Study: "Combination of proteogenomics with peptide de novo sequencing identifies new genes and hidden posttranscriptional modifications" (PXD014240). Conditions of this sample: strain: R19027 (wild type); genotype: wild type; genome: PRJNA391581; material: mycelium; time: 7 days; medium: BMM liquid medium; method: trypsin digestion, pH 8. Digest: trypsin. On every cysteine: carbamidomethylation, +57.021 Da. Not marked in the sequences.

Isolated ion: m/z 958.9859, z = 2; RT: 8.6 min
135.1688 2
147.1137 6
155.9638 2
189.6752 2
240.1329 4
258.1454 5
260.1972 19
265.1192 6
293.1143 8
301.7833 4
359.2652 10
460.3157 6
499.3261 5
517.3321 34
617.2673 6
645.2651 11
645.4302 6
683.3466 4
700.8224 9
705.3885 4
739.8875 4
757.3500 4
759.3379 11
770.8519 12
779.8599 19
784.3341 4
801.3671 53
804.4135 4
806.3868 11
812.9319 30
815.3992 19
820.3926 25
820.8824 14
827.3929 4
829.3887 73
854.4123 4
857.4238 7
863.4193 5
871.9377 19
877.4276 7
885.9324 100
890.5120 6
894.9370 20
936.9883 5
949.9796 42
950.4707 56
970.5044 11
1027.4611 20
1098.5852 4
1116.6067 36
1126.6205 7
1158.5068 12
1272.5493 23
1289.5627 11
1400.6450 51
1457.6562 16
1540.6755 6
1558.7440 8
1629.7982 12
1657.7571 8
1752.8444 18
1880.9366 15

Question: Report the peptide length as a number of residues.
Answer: The peptide is 16 residues long.

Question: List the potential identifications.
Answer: YETNHRPEMNKGTVIK (near certain)

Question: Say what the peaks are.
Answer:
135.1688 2 none
147.1137 6 y1
155.9638 2 none
189.6752 2 none
240.1329 4 int. GTV-18
258.1454 5 int. GTV
260.1972 19 y2
265.1192 6 a2
293.1143 8 b2
301.7833 4 none
359.2652 10 y3
460.3157 6 y4
499.3261 5 y5-18
517.3321 34 y5
617.2673 6 a5
645.2651 11 b5
645.4302 6 y6
683.3466 4 none
700.8224 9 b11^2
705.3885 4 y12^2
739.8875 4 none
757.3500 4 none
759.3379 11 none
770.8519 12 b13-18^2
779.8599 19 b13^2
784.3341 4 b6-17
801.3671 53 b6
804.4135 4 y14-17^2
806.3868 11 none
812.9319 30 y14^2
815.3992 19 none
820.3926 25 b14-18^2
820.8824 14 b14-17^2
827.3929 4 none
829.3887 73 b14^2
854.4123 4 none
857.4238 7 none
863.4193 5 none
871.9377 19 none
877.4276 7 b15-17^2
885.9324 100 b15^2
890.5120 6 y8
894.9370 20 none
936.9883 5 none
949.9796 42 prec-18^2
950.4707 56 prec-17^2
970.5044 11 none
1027.4611 20 b8
1098.5852 4 y10-18
1116.6067 36 y10
1126.6205 7 none
1158.5068 12 b9
1272.5493 23 b10
1289.5627 11 none
1400.6450 51 b11
1457.6562 16 b12
1540.6755 6 b13-18
1558.7440 8 none
1629.7982 12 none
1657.7571 8 b14
1752.8444 18 b15-18
1880.9366 15 none